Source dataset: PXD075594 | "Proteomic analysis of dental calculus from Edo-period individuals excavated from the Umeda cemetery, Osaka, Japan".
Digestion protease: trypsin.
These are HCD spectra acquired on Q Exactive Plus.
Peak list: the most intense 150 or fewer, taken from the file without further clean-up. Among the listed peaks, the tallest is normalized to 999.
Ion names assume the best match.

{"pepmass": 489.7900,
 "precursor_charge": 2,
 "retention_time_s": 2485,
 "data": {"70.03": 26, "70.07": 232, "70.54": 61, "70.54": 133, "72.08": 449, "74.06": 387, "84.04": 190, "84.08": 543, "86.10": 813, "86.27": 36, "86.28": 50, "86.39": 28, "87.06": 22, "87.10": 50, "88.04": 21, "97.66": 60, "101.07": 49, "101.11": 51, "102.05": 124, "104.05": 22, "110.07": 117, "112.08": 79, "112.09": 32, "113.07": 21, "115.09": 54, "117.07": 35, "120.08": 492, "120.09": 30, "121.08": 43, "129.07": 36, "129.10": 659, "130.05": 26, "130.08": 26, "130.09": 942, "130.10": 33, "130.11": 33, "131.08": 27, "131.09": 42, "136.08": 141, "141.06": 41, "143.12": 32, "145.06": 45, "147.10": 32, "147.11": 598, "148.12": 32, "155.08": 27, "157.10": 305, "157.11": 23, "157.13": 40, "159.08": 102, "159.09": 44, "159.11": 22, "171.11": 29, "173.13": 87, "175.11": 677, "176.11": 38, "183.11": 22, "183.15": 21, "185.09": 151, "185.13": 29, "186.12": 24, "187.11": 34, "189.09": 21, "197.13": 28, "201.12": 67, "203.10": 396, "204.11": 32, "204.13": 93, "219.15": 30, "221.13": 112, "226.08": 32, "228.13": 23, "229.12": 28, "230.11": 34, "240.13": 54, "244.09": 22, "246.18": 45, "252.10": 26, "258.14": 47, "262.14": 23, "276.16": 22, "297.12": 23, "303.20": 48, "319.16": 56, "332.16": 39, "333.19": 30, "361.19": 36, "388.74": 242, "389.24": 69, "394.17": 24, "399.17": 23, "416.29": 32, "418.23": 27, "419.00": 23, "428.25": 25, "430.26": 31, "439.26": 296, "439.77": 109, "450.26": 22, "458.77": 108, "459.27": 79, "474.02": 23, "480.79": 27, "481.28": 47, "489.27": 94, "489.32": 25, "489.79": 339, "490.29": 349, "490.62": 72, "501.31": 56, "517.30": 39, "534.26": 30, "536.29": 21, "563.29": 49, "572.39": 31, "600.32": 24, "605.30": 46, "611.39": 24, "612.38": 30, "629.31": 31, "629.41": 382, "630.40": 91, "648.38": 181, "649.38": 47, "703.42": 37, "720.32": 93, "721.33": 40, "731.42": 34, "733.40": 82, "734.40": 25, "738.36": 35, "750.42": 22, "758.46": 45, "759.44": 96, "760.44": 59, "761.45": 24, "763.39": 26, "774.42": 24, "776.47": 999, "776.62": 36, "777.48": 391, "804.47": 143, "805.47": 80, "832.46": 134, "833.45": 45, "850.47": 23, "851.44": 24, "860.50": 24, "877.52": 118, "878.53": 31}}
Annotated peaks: 147.11 -> y1; 246.18 -> y2; 303.20 -> y3; 416.29 -> y4; 572.39 -> y5; 629.41 -> y6; 776.47 -> y7; 388.74 -> y7++; 877.52 -> y8; 439.26 -> y8++; 203.10 -> b2; 563.29 -> b5; 733.40 -> b7; 832.46 -> b8; 129.10 -> y1-H2O; 130.09 -> y1-NH3; 612.38 -> y6-NH3; 759.44 -> y7-NH3; 860.50 -> y8-NH3; 430.26 -> y8-H2O++; 185.09 -> b2-H2O; 332.16 -> b3-H2O; 74.06 -> a1; 175.11 -> a2; 804.47 -> a8; 480.79 -> prec-H2O++; 481.28 -> prec-NH3++; 489.79 -> prec++; 143.12 -> internal IG-CO; 157.10 -> internal GV; 171.11 -> internal IG; 361.19 -> internal FGR; 72.08 -> immonium V; 84.08 -> immonium K-NH3; 86.10 -> immonium L/I; 101.11 -> immonium K; 112.09 -> immonium R-NH3; 120.08 -> immonium F; 121.08 -> immonium F M+1; 148.12 -> y1 M+1; 176.11 -> a2 M+1; 204.11 -> b2 M+1; 389.24 -> y7++ M+1; 439.77 -> y8++ M+1; 490.29 -> prec++ M+1; 734.40 -> b7 M+1; 777.48 -> y7 M+1; 805.47 -> a8 M+1; 878.53 -> y8 M+1
Proposed peptide: TTFGRIGVK (more likely than not, 70%); alternatively TTFGRLGVK (less likely, 30%)
Leucine and isoleucine cannot be told apart here.
Neutral mass: 977.565 Da